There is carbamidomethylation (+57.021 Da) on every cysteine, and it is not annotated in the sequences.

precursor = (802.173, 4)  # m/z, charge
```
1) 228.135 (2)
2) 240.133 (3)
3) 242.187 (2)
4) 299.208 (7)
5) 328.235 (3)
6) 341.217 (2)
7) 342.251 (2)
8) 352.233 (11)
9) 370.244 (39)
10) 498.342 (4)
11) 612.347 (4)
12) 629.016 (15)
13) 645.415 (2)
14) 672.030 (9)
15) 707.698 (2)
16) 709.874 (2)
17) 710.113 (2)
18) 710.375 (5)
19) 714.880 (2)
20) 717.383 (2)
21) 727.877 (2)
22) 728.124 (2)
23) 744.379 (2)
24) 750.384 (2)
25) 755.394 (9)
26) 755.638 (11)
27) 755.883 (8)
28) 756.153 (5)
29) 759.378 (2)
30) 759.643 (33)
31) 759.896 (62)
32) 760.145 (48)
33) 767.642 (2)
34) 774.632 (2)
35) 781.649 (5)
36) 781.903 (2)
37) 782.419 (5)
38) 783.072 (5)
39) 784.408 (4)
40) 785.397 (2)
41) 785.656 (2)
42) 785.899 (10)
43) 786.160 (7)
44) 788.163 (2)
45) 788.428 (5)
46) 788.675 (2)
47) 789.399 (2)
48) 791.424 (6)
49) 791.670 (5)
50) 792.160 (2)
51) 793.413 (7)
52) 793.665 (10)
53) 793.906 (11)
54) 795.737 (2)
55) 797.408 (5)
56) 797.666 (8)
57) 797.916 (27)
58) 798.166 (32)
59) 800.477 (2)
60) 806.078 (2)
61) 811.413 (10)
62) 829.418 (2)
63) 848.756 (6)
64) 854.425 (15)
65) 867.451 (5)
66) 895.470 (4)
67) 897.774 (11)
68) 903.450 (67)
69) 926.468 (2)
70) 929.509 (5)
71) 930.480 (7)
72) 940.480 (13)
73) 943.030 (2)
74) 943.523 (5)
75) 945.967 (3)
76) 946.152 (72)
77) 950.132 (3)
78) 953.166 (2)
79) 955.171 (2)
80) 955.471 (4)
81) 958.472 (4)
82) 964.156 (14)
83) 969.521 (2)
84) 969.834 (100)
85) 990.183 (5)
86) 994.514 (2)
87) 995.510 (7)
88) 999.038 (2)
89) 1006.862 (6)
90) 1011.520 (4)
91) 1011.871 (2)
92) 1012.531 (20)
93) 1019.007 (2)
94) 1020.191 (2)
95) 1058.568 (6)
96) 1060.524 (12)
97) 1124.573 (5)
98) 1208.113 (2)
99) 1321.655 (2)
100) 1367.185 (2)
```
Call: GLKAKFESMAEEKRKREEEEKAQQVAR
P(correct): 0.99
Alternatives: n/a
Modifications: none | Backbone bonds with an ion: 13 of 26 | Protein match: Hematopoietic lineage cell-specific protein (HCLS1, P14317) | Position in protein: 237-263 | Neutral mass: 3204.663 Da
Ions assigned: y7 = 800.48, y8 +E = 929.51, y9 +E = 1058.57, y15++ = 943.03, y15+++ = 629.02, y16+++ +E = 672.03, y19+++ +MAE = 782.42, y20+++ +S = 811.41, y21+++ +E = 854.43, y22+++ +F = 903.45, y23+++ +K = 946.15, y24+++ +A = 969.83, y25+++ +K = 1012.53, b3 +GLK = 299.21, b4 +A = 370.24, b5 +K = 498.34, b6 +F = 645.42, b12 = 1321.66, b23++ = 1367.19, y12-H2O++ = 727.88, y16-NH3++ = 999.04, y20-NH3++ = 1208.11, b4-H2O = 352.23, a4 = 342.25, precursor-H2O++++ = 797.67, precursor-NH3++++ = 797.92, QV internal = 228.14, LK internal = 242.19, KAK internal = 328.24, precursor-NH3++++ isotope = 798.17, y15++ isotope = 943.52

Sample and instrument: Sample origin: Homo sapiens. Sample conditions: clinical group: rheumatoid arthritis; material: CD14+ monocytes; method: LC-MS/MS Q Exactive. The digestion used trypsin. Precursor fragmentation: HCD.